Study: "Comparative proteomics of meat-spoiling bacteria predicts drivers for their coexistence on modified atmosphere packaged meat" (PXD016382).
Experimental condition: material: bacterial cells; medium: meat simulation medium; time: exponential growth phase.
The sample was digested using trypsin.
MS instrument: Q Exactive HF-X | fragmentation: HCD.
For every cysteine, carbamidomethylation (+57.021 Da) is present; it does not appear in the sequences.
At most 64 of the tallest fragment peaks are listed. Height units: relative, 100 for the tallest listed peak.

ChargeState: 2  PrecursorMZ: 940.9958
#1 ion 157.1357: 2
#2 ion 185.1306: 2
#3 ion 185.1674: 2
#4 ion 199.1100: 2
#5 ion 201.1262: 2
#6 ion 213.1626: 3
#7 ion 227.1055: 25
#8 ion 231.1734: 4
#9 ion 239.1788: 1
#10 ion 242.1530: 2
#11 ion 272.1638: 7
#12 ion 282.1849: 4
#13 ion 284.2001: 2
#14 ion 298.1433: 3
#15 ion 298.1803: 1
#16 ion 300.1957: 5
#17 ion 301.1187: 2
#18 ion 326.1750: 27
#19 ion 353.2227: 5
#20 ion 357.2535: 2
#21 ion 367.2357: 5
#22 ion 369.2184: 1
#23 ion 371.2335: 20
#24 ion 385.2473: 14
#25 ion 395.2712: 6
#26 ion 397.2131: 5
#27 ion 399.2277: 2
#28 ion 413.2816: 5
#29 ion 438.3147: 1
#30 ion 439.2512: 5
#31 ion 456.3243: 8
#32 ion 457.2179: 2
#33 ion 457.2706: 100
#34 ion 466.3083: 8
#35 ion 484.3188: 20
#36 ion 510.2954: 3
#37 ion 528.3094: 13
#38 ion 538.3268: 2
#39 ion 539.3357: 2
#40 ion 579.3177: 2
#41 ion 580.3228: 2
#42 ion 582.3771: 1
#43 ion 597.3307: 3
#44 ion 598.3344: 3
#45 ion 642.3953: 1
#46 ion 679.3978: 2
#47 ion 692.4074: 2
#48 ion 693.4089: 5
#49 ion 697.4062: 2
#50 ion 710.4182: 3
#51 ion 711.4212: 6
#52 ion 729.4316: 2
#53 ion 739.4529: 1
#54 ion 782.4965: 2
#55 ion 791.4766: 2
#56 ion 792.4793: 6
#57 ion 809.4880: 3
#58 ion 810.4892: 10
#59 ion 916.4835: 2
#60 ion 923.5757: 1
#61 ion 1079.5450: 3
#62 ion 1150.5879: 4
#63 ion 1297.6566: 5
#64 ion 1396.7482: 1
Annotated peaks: y8 at 916.4835 | y9 at 1079.5450 | y10 at 1150.5879 | y11 at 1297.6566 | b2 at 185.1306 | b3 at 242.1530 | a2 at 157.1357
Rank 1: ALGAGDVFAYDLDEVAVR - 0.90
Chemical formula: C84H129N21O28
Calculated monoisotopic mass: 1879.9316 Da
Intensity explained: 5%
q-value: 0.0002
Protein: Ribosomal protein L11 methyltransferase (prmA, A0AAW9JRU0)
Species: Carnobacterium maltaromaticum
Stretches of unproven order: A1-L2, A4-V7, D11-R18